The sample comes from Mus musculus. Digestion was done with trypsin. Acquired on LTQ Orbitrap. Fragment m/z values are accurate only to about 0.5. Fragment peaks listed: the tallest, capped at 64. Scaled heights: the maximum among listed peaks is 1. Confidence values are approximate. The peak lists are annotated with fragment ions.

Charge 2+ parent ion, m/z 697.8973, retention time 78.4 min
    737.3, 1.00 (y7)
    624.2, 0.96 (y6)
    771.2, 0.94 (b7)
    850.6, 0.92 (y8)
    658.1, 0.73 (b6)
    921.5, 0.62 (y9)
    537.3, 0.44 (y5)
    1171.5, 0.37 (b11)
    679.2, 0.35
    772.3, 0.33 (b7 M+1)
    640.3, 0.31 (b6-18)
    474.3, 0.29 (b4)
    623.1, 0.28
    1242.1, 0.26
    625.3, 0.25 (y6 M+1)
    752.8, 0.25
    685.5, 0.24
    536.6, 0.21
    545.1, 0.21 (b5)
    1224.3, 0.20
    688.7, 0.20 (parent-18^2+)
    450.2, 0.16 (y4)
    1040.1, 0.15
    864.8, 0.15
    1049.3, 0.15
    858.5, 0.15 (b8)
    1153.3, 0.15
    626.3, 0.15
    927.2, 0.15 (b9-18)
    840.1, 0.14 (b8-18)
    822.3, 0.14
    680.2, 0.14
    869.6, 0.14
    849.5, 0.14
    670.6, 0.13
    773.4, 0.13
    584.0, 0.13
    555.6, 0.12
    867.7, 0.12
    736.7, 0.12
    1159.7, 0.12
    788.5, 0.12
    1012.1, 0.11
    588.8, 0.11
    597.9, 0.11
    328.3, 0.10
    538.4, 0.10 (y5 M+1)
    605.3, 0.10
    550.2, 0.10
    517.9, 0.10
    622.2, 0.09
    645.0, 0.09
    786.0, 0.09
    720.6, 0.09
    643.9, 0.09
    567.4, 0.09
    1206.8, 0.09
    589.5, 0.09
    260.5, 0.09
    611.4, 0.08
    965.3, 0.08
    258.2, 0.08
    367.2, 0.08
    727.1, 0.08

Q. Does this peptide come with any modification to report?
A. Yes. On the peptide: a heavy SILAC label on K13.

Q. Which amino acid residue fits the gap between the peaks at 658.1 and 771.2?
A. Taking the difference yields 113.1, in agreement with leucine or isoleucine (L/I), residue mass 113.1.

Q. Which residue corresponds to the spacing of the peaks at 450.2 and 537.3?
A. Gap 87.1: serine (S), residue mass 87.0.

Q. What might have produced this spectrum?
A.
1. TDEQALLSSILAK[Label:13C(6)] [99%]

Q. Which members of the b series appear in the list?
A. b4, b5, b6, b7, b8 and b11.